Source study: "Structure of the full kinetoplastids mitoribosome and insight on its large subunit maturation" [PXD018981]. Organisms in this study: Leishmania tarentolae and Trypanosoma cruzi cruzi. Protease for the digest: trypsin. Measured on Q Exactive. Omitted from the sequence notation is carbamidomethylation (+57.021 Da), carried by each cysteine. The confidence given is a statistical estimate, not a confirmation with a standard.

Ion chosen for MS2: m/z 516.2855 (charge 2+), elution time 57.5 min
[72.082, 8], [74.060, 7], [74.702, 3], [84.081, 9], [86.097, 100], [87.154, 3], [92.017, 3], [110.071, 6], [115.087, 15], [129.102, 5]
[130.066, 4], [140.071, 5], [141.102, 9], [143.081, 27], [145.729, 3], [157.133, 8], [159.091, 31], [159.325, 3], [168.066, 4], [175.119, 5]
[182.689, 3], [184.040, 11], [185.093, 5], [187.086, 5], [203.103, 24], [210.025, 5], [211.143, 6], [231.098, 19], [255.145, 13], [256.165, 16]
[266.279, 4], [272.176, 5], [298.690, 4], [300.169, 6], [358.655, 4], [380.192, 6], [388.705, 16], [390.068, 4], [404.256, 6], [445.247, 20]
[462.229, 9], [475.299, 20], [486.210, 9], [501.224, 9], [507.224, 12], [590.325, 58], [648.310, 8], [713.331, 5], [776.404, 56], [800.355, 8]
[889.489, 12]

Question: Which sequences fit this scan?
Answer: AALWDATRK
Confidence: confident, 99%

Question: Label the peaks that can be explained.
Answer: 74.060: imm(T), 84.081: imm(K-NH3), 86.097: imm(L/I), 115.087: a2, 129.102: y1-H2O, 143.081: b2, 159.091: imm(W), 256.165: b3, 272.176: internal LW-CO, 300.169: internal LW, 380.192: y6-NH3++, 388.705: y6++, 445.247: y7++, 475.299: y4, 590.325: y5, 776.404: y6, 889.489: y7

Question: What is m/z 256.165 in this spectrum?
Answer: What appears at m/z 256.165 is b3, namely the first 3 residues (AAL), charge 1+.